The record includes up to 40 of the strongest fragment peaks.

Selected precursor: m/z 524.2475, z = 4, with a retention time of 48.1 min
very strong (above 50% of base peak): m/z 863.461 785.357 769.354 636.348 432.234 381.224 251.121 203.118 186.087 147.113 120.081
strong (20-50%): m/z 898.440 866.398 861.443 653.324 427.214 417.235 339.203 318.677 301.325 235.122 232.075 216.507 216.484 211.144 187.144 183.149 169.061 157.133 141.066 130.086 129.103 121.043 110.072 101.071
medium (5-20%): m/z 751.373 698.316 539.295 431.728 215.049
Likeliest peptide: ALAHYDNIVCQDDPSAPHK [very likely]
Modifications: none | Precursor mass error: -1.3 ppm | Intensity explained: 37% | Bond coverage: 8 of 18 | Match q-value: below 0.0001 | Protein match: Chondroitin sulfate proteoglycan 5 (Cspg5, Q71M36) | Measured neutral mass: 2092.961 Da
Interpreted peaks:
| m/z | ion |
|---|---|
| 147.113 | y1 |
| 381.224 | y3 |
| 539.295 | y5 |
| 636.348 | y6 |
| 318.677 | y6++ |
| 751.373 | y7 |
| 866.398 | y8 |
| 785.357 | b7 |
| 898.440 | b8 |
| 129.103 | y1-H2O |
| 130.086 | y1-NH3 |
| 157.133 | a2 |
| 101.071 | imm. Q |
| 110.072 | imm. H |

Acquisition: organism=Mus musculus. Recorded for this sample: strain: C57BL/10J; extract: SDS lysate, MED FASP LysC and trypsin digest. Digestion protease: trypsin. Which instrument and fragmentation? Q Exactive HF and HCD.